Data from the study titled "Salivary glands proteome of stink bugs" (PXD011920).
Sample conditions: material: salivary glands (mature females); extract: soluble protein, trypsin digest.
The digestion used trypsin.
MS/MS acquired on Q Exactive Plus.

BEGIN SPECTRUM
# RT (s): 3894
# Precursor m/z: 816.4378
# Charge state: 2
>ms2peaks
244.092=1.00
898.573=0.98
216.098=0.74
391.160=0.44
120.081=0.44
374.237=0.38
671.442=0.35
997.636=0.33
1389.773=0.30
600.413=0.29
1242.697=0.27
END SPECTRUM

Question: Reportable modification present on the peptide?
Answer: No.

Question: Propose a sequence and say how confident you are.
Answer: NEFDEVVQALINIK (99%)

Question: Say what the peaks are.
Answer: imm(F) 120.081 | a2 216.098 | b2 244.092 | y3 374.237 | b3 391.160 | y5 600.413 | y6 671.442 | y8 898.573 | y9 997.636

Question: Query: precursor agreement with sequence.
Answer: m/z calculated: 816.4356. Resulting error: +2.7 ppm.

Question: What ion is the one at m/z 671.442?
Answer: For m/z 671.442, the assignment is y6: the last 6 residues (ALINIK), charge 1+.

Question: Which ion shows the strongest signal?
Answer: The ion b2 gives the peak at m/z 244.092; it corresponds to the first 2 residues (NE), charge 1+.

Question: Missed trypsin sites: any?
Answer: None present.